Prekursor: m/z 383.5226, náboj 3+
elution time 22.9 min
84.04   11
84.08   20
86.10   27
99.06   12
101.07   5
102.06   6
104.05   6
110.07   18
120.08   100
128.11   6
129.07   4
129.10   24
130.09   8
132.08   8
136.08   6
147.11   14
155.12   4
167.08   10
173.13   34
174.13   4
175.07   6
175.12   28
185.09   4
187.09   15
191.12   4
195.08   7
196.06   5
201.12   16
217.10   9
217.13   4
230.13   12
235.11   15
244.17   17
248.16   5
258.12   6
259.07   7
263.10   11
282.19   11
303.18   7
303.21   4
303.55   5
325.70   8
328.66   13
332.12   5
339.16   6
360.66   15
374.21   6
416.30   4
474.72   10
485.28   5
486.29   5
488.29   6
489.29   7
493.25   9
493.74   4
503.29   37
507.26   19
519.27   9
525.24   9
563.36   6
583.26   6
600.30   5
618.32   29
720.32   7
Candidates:
1) VTVEHFM[Oxidation]NR, 99%
Modifications: oxidation on M7; Chemical formula: C49H77N15O15S; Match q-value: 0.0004; From protein: Chloride voltage-gated channel Ka (CLCNKA, E1B792); Residues: 545-553; Organism: Bos taurus; Measured neutral mass: 1147.546 Da; Order taken from the database: V3-E4, F6-N8
Peak labels: {"y1 +R": 175.12, "y4 +FM[Oxidation]N": 583.26, "y5 +H": 720.32, "y5++": 360.66, "y7++ +VE": 474.72, "y8++ +T": 525.24, "b2 +VT": 201.12, "y4-CH4SO": 519.27, "y5-CH4SO++": 328.66, "y8-CH4SO++": 493.25, "b3-H2O": 282.19, "a2": 173.13, "E-H2O immonium": 84.04, "E immonium": 102.06, "M immonium": 104.05, "H immonium": 110.07, "F immonium": 120.08, "a2 M+1": 174.13}

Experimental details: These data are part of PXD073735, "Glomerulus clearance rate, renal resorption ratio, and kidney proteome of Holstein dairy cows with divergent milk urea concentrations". The sample originates from Bos taurus. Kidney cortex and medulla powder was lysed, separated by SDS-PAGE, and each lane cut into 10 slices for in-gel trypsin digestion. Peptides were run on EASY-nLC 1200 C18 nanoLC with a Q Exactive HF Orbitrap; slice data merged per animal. The sample: strain: German Holstein; material: kidney cortex and medulla; medium: total mixed ration, 15% crude protein. The proteins had been digested by trypsin. Spectra were acquired on Q Exactive HF.